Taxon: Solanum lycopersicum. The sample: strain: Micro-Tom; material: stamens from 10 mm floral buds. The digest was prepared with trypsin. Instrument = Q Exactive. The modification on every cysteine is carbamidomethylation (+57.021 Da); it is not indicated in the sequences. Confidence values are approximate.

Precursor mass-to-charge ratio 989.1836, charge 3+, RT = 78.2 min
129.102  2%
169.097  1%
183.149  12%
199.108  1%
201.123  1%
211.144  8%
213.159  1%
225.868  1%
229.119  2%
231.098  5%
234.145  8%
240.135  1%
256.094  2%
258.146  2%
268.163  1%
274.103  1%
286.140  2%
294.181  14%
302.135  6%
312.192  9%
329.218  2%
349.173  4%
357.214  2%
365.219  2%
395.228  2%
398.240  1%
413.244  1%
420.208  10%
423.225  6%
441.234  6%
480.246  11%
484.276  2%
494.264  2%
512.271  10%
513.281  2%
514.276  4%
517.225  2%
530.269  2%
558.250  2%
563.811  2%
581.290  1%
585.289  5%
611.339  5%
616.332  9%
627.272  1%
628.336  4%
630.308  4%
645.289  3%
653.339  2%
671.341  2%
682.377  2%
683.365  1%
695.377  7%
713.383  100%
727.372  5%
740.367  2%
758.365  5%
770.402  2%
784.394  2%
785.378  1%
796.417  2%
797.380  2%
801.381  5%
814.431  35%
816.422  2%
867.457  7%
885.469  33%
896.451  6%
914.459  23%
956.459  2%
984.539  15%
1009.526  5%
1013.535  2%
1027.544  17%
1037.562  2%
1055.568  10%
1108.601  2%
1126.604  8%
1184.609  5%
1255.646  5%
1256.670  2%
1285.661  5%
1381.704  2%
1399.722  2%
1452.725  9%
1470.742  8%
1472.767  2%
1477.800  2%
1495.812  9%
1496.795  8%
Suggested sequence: ISGVSGEGAGVIVEGSAPITEAVATPPVADSK
Est. probability: 99%
PTMs: none
Elemental formula: C128H213N33O47
Calculated mass: 2964.5292 Da
Precursor mass error: -0.1 ppm
Backbone bonds with an ion: 22 of 31
Taxon: Solanum lycopersicum
Observed mass: 2964.529 Da
Matched peaks: y2 234.145 | y3 349.173 | y4 420.208 | y6 616.332 | y7 713.383 | y8 814.431 | y9 885.469 | y10 984.539 | y11 1055.568 | y12 1184.609 | y13 1285.661 | y15 1495.812 | b2 201.123 | b3 258.146 | b4 357.214 | b7 630.308 | b9 758.365 | b11 914.459 | b12 1027.544 | b13 1126.604 | b14 1255.646 | b16 1399.722 | b17 1470.742 | y1-H2O 129.102 | y7-H2O 695.377 | y8-H2O 796.417 | y9-H2O 867.457 | y11-H2O 1037.562 | y15-H2O 1477.800 | b3-H2O 240.135 | b9-H2O 740.367 | b10-H2O 797.380 | b11-H2O 896.451 | b12-H2O 1009.526 | b13-H2O 1108.601 | b16-H2O 1381.704 | b17-H2O 1452.725 | a4 329.218 | internal AP 169.097 | internal PI-CO 183.149 | internal TP 199.108 | internal PI 211.144 | internal VI 213.159 | internal VE 229.119 | internal TE 231.098 | internal SGE-H2O 256.094 | internal PVA 268.163 | internal SGE 274.103 | internal VEG 286.140 | internal PPV 294.181 | internal TEA 302.135 | internal PIT 312.192 | internal PPVA 365.219 | internal TPPV 395.228 | internal PITE 441.234 | internal PPVAD 480.246 | internal PITEA 512.271 | internal PITEAV 611.339